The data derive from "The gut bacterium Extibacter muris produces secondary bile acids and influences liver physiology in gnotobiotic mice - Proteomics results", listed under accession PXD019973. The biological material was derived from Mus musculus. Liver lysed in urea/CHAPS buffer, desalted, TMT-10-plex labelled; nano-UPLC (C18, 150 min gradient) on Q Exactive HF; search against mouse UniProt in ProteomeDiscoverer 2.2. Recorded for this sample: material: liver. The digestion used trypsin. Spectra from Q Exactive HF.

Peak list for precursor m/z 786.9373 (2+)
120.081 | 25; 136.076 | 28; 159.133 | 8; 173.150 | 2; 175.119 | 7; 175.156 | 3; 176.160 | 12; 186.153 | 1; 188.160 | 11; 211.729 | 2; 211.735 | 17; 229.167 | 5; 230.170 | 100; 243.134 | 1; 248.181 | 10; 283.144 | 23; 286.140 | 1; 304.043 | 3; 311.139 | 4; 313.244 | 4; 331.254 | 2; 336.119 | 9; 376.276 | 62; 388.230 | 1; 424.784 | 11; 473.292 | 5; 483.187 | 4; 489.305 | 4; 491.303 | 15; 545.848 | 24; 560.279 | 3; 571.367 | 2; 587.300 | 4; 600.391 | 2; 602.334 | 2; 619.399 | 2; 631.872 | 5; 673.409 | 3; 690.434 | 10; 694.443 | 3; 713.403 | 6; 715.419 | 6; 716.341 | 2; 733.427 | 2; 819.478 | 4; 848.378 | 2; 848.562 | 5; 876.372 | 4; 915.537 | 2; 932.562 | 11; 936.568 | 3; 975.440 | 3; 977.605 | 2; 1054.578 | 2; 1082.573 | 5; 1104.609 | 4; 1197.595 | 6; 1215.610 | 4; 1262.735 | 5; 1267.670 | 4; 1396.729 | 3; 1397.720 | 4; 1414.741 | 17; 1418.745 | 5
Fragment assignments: tag ion (230.170) | y1 (376.276) | imm Y (136.076) | imm F (120.081) | y5^2 (545.848) | a2 (283.144) | y2 (491.303) | int(YGD) (336.119) | y8^2 (713.403) | b8 (1197.595) | int(DLEK[+229.1629]) (715.419) | b7 (1082.573) | y7^2 (631.872) | y2-H2O (473.292) | y7 (1262.735) | y3 (848.562) | b4 (483.187) | b2 (311.139) | y4^2 (489.305) | y4 (977.605) | a7 (1054.578) | int(LEK[+229.1629]) (600.391) | int(EK[+229.1629]D) (602.334) | int(GDL) (286.140) | int(LE) (243.134)
First choice: FYGDLEK[+229.1629]DK[+229.1629]
Match probability: 0.99
Mods: a TMT 6/10/11-plex tag on K7 and a TMT 6/10/11-plex tag on K9
Chemical formula: C67[13C]8H115N13[15N]2O21
Matched intensity: 64%
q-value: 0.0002
Protein's organism: Mus musculus
Residues the ladder does not order: G3-D4